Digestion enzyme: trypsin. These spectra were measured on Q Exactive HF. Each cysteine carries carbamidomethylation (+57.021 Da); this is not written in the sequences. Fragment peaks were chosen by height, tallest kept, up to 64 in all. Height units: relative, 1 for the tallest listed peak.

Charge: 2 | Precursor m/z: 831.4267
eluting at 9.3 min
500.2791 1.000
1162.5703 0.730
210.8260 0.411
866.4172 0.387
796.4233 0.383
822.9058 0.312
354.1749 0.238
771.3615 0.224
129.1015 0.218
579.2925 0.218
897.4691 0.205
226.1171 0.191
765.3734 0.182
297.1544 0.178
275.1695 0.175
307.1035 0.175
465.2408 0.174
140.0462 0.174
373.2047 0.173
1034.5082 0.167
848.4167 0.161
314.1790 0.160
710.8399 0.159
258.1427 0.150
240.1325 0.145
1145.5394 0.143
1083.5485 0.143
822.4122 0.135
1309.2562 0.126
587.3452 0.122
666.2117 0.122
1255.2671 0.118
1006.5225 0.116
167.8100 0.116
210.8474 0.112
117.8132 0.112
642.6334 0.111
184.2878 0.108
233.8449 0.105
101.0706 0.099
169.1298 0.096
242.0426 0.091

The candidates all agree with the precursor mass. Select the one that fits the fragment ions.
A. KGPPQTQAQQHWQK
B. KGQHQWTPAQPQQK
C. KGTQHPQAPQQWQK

KGQHQWTPAQPQQK, labeled B. The matched b and y ions number 1 for A, 11 for B and 1 for C.

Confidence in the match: 99%
Marked peaks:
y4: 500.2791
b10: 1162.5703
b7: 866.4172
y7: 796.4233
precursor-NH3^2: 822.9058
int QPQ: 354.1749
y1-H2O: 129.1015
b5: 579.2925
y8: 897.4691
int QP: 226.1171
b6: 765.3734
b3-NH3: 297.1544
y2: 275.1695
b9: 1034.5082
b7-H2O: 848.4167
b3: 314.1790
y2-NH3: 258.1427
b10-NH3: 1145.5394
y9: 1083.5485
precursor-H2O^2: 822.4122
Q immonium: 101.0706